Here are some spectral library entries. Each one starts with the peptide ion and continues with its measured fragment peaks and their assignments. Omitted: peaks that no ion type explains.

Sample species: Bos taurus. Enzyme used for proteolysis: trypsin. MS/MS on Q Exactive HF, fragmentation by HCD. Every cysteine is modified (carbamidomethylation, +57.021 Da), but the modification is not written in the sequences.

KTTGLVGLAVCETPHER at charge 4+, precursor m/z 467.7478
158.092:12 (y1-17)
175.119:82 (y1)
242.149:32 (b5-18^2+)
304.164:21 (y2)
388.218:15 (b4)
391.125:19 (internal CET)
501.304:100 (b5)
538.275:93 (y4)
639.315:63 (y5)
657.392:61 (b7)
768.362:45 (y6)
928.387:68 (y7)
1027.462:15 (y8)
Confidence: confident, 99%

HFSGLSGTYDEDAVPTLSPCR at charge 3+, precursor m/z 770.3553
143.118:3 (internal GL-28)
159.076:3 (internal GT)
171.112:5 (internal GL)
175.119:4 (y1)
181.097:4 (internal PT-18)
187.144:3 (internal TL-28)
199.107:7 (internal PT)
215.138:2 (internal TL)
245.078:9 (internal DE)
279.098:4 (internal YD)
285.133:2 (b2)
360.104:7 (internal DED)
372.171:2 (b3)
415.176:5 (y3-17)
415.711:8 (y7^2+)
432.202:9 (y3)
519.234:16 (y4)
523.165:5 (internal YDED)
542.272:8 (b5)
611.293:4 (b6-18)
629.302:5 (b6)
632.316:13 (y5)
686.330:4 (b7)
733.365:8 (y6)
787.376:9 (b8)
812.408:5 (y7-18)
813.401:3 (y7-17)
830.419:100 (y7)
950.434:6 (b9)
1000.527:2 (y9)
1065.468:4 (b10)
1309.517:5 (b12)
1380.566:15 (b13)
1479.640:9 (b14)
Confidence: confident, 99%

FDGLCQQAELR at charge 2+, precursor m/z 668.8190
175.119:69 (y1)
235.108:25 (a2)
263.102:35 (b2)
288.202:87 (y2)
314.169:27 (internal AEL)
320.124:74 (b3)
488.282:25 (y4)
616.341:22 (y5)
744.402:44 (y6)
904.431:100 (y7)
1017.520:16 (y8)
1074.532:18 (y9)
1189.549:13 (y10)
Confidence: confident, 99%